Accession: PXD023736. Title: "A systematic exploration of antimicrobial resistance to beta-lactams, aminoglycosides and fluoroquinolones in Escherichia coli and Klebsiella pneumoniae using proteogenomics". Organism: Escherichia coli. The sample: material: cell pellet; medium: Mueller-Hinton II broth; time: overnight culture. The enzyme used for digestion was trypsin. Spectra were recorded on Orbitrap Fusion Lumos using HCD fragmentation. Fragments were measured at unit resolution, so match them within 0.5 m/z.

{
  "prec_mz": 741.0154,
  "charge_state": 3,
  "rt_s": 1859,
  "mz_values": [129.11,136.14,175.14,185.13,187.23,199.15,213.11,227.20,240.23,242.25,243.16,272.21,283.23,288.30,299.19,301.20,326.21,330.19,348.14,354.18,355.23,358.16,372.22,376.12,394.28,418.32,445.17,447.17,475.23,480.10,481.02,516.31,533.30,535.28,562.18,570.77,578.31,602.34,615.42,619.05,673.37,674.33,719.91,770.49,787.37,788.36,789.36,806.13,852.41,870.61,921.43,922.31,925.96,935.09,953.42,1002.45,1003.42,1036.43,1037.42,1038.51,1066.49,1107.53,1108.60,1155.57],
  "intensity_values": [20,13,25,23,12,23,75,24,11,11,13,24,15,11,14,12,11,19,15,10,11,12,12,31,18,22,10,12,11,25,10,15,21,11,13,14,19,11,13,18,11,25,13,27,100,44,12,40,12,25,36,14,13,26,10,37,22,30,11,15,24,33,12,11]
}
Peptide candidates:
1. ATQATLSNAM(ox)DVSQPNNW(kyn)PR 40%
Annotated peaks:
y1: 175.14
y2: 272.21
b3: 301.20
b4-H2O: 354.18
b4: 372.22
y6++ or b8++: 394.28
b7: 673.37
y6 or b8: 787.37
y8: 1002.45
y8 isotope: 1003.42